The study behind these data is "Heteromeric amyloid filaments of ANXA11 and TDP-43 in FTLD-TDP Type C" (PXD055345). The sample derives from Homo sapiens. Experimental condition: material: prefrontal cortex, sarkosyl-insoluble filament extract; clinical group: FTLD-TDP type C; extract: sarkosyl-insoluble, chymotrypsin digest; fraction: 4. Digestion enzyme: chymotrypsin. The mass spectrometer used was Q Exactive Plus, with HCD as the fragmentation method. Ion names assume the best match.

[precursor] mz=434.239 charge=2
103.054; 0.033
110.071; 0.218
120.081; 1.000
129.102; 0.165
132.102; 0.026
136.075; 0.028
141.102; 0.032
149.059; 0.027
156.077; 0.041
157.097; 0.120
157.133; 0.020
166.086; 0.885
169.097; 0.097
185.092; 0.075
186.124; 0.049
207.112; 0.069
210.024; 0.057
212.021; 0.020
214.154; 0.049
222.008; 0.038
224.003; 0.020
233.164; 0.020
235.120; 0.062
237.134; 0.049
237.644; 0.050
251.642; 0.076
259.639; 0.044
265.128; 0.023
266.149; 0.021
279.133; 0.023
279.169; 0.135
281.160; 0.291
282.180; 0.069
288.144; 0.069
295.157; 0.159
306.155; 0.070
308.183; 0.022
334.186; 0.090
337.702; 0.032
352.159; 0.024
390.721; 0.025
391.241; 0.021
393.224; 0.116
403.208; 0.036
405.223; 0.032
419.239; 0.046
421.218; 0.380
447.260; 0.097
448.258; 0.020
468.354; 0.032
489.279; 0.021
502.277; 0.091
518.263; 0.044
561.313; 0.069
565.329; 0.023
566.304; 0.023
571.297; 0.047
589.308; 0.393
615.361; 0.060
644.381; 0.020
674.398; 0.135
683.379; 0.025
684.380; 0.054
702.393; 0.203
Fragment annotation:
110.071	imm H
120.081	imm F
141.102	internal PA-CO
157.097	a2
166.086	y1
169.097	internal PA
185.092	b2
235.120	internal HP
237.134	internal VH
259.639	b5²⁺
266.149	b3-H2O
279.169	y2
282.180	internal PAL
295.157	b6²⁺
306.155	internal HPA
334.186	internal PVH
390.721	y7²⁺
393.224	a4
403.208	b4-H2O
405.223	internal VHPA
419.239	internal HPAL
421.218	b4
447.260	y4
502.277	internal PVHPA
561.313	a6
571.297	b6-H2O
589.308	b6
615.361	internal PVHPAL
674.398	a7
683.379	y6
684.380	b7-H2O
702.393	b7
Potential peptides:
1. SPVHPALF - 0.99
Mods: none | Molecular formula: C42H62N10O10 | Calculated mass: 866.4650 Da | Organism: Homo sapiens | Observed mass: 866.463 Da | Order not shown by the fragments: V3-H4